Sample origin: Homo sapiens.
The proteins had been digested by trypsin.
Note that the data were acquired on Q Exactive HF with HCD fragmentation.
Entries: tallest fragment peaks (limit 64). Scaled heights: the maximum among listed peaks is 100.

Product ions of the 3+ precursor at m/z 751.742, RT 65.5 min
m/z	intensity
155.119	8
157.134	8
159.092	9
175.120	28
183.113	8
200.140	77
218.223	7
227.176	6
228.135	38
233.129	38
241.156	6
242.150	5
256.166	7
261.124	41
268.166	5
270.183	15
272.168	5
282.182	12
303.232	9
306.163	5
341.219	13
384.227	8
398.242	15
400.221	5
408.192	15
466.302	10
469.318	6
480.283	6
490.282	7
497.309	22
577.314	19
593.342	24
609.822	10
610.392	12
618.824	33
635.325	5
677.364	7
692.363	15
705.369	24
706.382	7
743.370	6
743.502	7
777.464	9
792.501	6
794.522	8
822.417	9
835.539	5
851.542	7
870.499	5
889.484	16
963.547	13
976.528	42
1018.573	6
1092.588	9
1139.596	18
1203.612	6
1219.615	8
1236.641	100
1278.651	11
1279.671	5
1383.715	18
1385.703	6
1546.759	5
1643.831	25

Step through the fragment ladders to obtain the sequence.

From precursor m/z 751.742 and charge 3+, the neutral mass comes to 2252.204 Da.

y series from the C-terminal end, starting value H2O + H+ (19.018):
y1 175.120: +156.102 = R
y2 306.163: +131.043 = M
y? 490.282: +184.119 = a gap (could be A + L/I, in either order)
y? 577.314: +87.032 = S
y? 705.369: +128.055 = Q
y? 889.484: +184.115 = a gap (could be A + L/I, in either order)
y? 976.528: +87.044 = S
y? 1139.596: +163.068 = Y
y? 1236.641: +97.045 = P
y? 1383.715: +147.074 = F
y? 1546.759: +163.044 = Y
y? 1643.831: +97.072 = P
From the last y ion to the whole peptide (MH+): 609.38 = unidentified residues

b ladder (N-terminus first), start = proton (1.007):
b2 228.135: +227.128 = a gap (could be A + R, or L/I + N, or Q + V, in either order)
b3 341.219: +113.084 = L/I
b4 398.242: +57.023 = G
b5 497.309: +99.067 = V
b6 610.392: +113.083 = L/I
b8 870.499: +260.107 = a gap (could be L/I + M(+15.99), or P + Y, in either order)

Together the steps give [227.128 Da]LGVLPYFPYS[184.115 Da]QS[184.119 Da]MR, with each open stretch written as its mass. Mass does not tell L from I, so L stands for either.

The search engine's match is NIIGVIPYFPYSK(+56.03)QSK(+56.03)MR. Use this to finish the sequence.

227.128 = NI (calculated 227.127)
184.115 = K(+56.03) (calculated 184.121)
184.119 = K(+56.03) (calculated 184.121)
Whole peptide: calculated 2252.203 Da, measured 2252.204.

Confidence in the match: 90%
Fragment assignments: y1 at 175.120, a2 at 200.140, int II at 227.176, b2 at 228.135, int PY-CO at 233.129, int PY at 261.124, int IGV at 270.183, y2 at 306.163, b3 at 341.219, b4 at 398.242, int SK(+56.03)Q at 400.221, int PYF at 408.192, a5 at 469.318, b5-NH3 at 480.283, y3 at 490.282, b5 at 497.309, y4 at 577.314, y9-H2O 2+ at 609.822, b6 at 610.392, y9 2+ at 618.824, y10 2+ at 692.363, y5 at 705.369, y12 2+ at 822.417, b8 at 870.499, y6 at 889.484, y7 at 976.528, y8 at 1139.596, y9-NH3 at 1219.615, y9 at 1236.641, y10 at 1383.715, y11 at 1546.759, y12 at 1643.831